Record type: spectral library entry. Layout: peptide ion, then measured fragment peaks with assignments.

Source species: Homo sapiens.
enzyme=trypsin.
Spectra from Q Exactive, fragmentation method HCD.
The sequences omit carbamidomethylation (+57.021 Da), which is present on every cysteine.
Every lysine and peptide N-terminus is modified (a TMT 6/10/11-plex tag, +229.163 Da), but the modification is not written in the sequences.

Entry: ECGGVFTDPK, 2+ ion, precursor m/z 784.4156
175.119(43),
230.170(321) <cleaved tag>,
248.181(89),
331.218(79) <a1>,
359.213(106) <b1>,
376.275(136) <y1>,
386.258(21),
408.760(21),
460.159(19),
468.172(65),
472.324(20),
473.329(999) <y2>,
486.184(32),
491.249(32) <a2>,
493.926(18),
510.835(19),
519.241(30) <b2>,
576.265(33) <b3>,
604.331(27),
629.338(30),
632.298(40),
633.285(123) <b4>,
637.338(30),
660.869(20),
689.402(23) <y4>,
704.364(71),
709.508(21),
732.354(99) <b5>,
805.497(25),
806.663(24),
844.386(24),
879.420(78) <b6>,
887.841(24),
1077.483(29) <b8-H2O>,
1092.478(24),
1094.476(28),
1095.496(394) <b8>,
1109.983(23),
1183.340(24),
1305.326(27)
Estimated confidence: high, 99%

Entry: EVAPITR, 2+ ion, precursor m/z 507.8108
136.076(119),
158.092(165) <y1-NH3>,
170.121(191),
175.119(735) <y1>,
183.149(102) <int PI-CO>,
184.118(81),
188.160(96),
211.144(74) <int PI>,
230.170(876) <cleaved tag>,
248.180(999),
259.140(149) <y2-NH3>,
274.187(160),
331.218(168) <a1>,
344.213(269),
359.212(353) <b1>,
367.229(104),
375.235(72),
376.275(219),
420.992(128),
429.302(128),
430.283(116) <a2>,
457.298(243),
458.280(391) <b2>,
469.277(159) <y4-NH3>,
486.304(147) <y4>,
505.319(119),
529.318(895) <b3>,
557.339(117) <y5>,
586.339(180),
589.342(96),
626.369(123) <b4>,
656.410(229) <y6>,
711.461(120) <a5>,
715.383(89),
739.455(194) <b5>,
785.453(89),
856.489(126),
857.490(342),
858.489(363),
860.496(349)
Estimated confidence: high, 99%

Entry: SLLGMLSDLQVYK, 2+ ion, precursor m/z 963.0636
138.055(176),
198.077(68),
204.087(77),
230.170(999) <cleaved tag>,
248.181(75),
289.207(89) <a1>,
298.140(64),
303.178(82),
317.203(590) <b1>,
370.124(76),
376.276(693) <y1>,
402.291(243) <a2>,
430.287(545) <b2>,
489.361(59),
499.167(73),
515.375(95) <a3>,
539.340(628) <y2>,
543.371(405) <b3>,
600.393(573) <b4>,
638.407(308) <y3>,
703.437(169) <a5>,
731.432(418) <b5>,
749.442(66) <y4-NH3>,
766.467(174) <y4>,
842.786(55),
844.515(159) <b6>,
879.550(249) <y5>,
931.548(60) <b7>,
1038.852(54),
1039.918(55),
1046.579(503) <b8>,
1081.608(186) <y7>,
1159.661(84) <b9>,
1194.691(152) <y8>,
1287.718(211) <b10>,
1382.747(316) <y10>,
1386.777(65) <b11>,
1496.831(75),
1526.247(63),
1766.989(79)
Estimated confidence: high, 99%

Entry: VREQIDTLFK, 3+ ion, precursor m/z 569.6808
120.081(249) <imm. F>,
136.076(147),
175.119(135),
230.170(999) <cleaved tag>,
248.181(592),
293.697(100),
307.695(99) <b3 2+>,
329.239(173) <b1>,
343.678(184),
357.727(149),
371.725(164) <b4 2+>,
376.276(787) <y1>,
414.268(225),
433.297(389),
445.261(105),
449.787(135),
468.312(121) <b2-NH3>,
485.779(978) <b6 2+>,
523.344(694) <y2>,
527.299(131) <b7-H2O 2+>,
536.305(210) <b7 2+>,
544.331(158),
562.340(392),
592.846(112) <b8 2+>,
593.824(110),
597.356(162) <b3-NH3>,
614.383(125) <b3>,
617.328(132),
636.428(215) <y3>,
686.349(191),
704.359(318),
725.414(227) <b4-NH3>,
737.476(404) <y4>,
774.949(223),
775.451(486),
817.444(275),
852.501(120) <y5>,
953.522(95) <b6-NH3>,
970.551(214) <b6>,
1156.692(137)
Estimated confidence: high, 99%

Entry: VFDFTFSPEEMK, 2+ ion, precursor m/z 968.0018
120.081(112) <imm. F>,
138.055(40),
173.149(46),
176.160(53),
188.160(67),
227.103(37) <int PE>,
229.166(40),
230.170(999) <cleaved tag>,
248.181(38),
263.103(32) <int FD>,
301.244(304) <a1>,
329.239(364) <b1>,
356.145(68) <int PEE>,
376.276(302) <y1>,
448.313(52) <a2>,
476.307(133) <b2>,
507.316(239) <y2>,
591.334(726) <b3>,
636.359(149) <y3>,
710.410(49) <a4>,
738.403(158) <b4>,
795.418(42),
811.456(59) <a5>,
821.440(92) <b5-H2O>,
839.451(214) <b5>,
850.450(33),
862.454(395) <y5>,
949.487(181) <y6>,
958.525(55) <a6>,
964.493(36),
986.518(116) <b6>,
1045.552(49) <a7>,
1055.542(48) <b7-H2O>,
1073.551(135) <b7>,
1096.555(94) <y7>,
1197.599(77) <y8>,
1344.670(107) <y9>,
1606.766(57) <y11>,
1777.875(69),
1780.878(58)
Estimated confidence: high, 99%